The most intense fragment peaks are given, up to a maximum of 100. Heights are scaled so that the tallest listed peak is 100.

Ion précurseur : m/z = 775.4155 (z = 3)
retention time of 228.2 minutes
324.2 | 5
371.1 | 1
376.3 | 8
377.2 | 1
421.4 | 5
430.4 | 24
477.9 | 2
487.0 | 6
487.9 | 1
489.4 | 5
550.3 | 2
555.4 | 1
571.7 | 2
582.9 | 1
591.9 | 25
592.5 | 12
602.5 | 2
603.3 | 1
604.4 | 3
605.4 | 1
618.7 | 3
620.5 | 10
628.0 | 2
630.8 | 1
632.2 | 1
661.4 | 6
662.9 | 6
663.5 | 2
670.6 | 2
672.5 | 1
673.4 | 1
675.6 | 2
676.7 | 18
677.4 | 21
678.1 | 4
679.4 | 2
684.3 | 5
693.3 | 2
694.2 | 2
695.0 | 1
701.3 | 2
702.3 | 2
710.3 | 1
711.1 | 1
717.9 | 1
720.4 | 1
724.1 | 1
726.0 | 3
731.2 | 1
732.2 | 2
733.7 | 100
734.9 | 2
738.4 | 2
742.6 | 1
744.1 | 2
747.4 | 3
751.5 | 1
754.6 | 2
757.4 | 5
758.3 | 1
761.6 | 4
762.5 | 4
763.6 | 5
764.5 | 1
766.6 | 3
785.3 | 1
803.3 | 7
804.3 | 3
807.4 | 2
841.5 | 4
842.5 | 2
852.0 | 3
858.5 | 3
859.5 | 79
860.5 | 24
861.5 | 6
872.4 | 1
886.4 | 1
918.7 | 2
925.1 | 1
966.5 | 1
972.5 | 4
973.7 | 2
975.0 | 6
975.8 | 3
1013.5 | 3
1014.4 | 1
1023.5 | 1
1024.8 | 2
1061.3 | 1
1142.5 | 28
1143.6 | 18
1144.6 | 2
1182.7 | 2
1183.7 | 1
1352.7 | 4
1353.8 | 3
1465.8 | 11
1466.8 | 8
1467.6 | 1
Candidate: (ac)-M(ox)EHVFTPLEPLLPTGDLK(tmt) (0.99)
Elemental formula: C104[13C]4H171N22[15N]O31S; Calculated monoisotopic mass: 2323.2337 Da; Share of listed intensity explained: 72%; Cleavages seen: 11 of 17; Protein match: Thiamine pyrophosphokinase (Tpk1, A0A9K3Y7A3); Protein's organism: Rattus norvegicus
Ions assigned: y1 at 376.3, y1 M+1 at 377.2, y6++ at 430.4, y7++ at 487.0, y2 at 489.4, y9++ at 591.9, y3 at 604.4, y3 M+1 at 605.4, b10++ at 620.5, y4 at 661.4, b11++ at 676.7, b5-H2O at 684.3, b5 at 702.3, b12++ at 733.7, y12++ at 761.6, b6 at 803.3, b6 M+1 at 804.3, y6-H2O at 841.5, y6-H2O M+1 at 842.5, b15-H2O++ at 852.0, y6 at 859.5, y6 M+1 at 860.5, y7 at 972.5, b17++ at 975.0, b8 at 1013.5, b8 M+1 at 1014.4, b9 at 1142.5, b9 M+1 at 1143.6, b11 at 1352.7, b11 M+1 at 1353.8, b12 at 1465.8, b12 M+1 at 1466.8

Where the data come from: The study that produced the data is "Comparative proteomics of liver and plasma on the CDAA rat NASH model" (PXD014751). This one is from Rattus norvegicus. Sample details: strain: Han Wistar (RjHan:WI); time: 12 weeks on diet; diet: CDAA and CSAA animals mixed in one TMT plex. Digestion of the proteins employed trypsin. Tandem mass spectra were obtained on Orbitrap Fusion Lumos by means of CID fragmentation. MS2 resolution: low (0.5 m/z tolerance).